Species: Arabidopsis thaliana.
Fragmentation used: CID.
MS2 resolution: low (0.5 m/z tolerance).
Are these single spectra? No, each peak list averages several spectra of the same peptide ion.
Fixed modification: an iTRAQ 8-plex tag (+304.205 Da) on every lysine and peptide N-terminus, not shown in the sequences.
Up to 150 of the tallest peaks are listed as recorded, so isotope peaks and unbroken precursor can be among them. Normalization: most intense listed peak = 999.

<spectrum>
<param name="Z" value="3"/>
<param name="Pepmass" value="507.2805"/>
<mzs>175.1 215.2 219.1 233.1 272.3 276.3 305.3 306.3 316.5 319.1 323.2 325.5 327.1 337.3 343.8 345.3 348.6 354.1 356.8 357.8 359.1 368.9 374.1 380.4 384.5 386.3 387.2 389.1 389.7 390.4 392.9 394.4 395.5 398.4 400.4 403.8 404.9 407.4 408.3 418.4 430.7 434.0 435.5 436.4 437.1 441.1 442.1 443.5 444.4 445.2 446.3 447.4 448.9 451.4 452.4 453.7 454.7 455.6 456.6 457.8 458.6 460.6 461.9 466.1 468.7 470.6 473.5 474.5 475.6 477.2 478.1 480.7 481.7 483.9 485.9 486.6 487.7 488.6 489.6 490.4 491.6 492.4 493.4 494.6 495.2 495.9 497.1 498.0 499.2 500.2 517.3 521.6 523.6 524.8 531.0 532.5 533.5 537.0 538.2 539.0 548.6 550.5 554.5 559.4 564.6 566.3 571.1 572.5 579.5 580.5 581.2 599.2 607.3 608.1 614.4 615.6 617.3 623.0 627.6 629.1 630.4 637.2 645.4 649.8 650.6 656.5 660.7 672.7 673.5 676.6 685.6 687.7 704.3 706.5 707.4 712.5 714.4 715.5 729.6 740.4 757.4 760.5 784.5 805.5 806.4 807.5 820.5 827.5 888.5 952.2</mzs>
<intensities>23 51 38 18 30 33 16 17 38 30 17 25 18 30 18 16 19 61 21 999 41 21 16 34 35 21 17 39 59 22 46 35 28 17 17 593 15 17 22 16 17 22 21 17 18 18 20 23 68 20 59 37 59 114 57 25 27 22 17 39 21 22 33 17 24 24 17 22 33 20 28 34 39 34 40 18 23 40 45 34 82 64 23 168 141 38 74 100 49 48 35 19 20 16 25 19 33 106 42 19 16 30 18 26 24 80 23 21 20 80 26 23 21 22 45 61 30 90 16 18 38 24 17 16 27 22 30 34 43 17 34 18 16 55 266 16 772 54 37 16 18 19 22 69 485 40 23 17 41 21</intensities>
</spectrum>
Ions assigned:
y1: 175.1
y2: 276.3
y5: 617.3
y6: 714.4
y6^2+: 357.8
b4: 707.4
b5: 806.4
b5^2+: 403.8
b8^2+: 566.3
b9^2+: 623.0
y9-H2O^2+ or y9-NH3^2+: 491.6
y6 M+1: 715.5
b5 M+1: 807.5
Leading candidate: DTEGVPEVLTR, 0.99
Modified residues: only the fixed ones | Formula: C58[13C]7H110N17[15N]O23 | Matched intensity: 44% | Bonds covered: 6 of 10 | Protein: Probable plastid-lipid-associated protein 13, chloroplastic (PAP13, Q8S9M1) | Protein's organism: Arabidopsis thaliana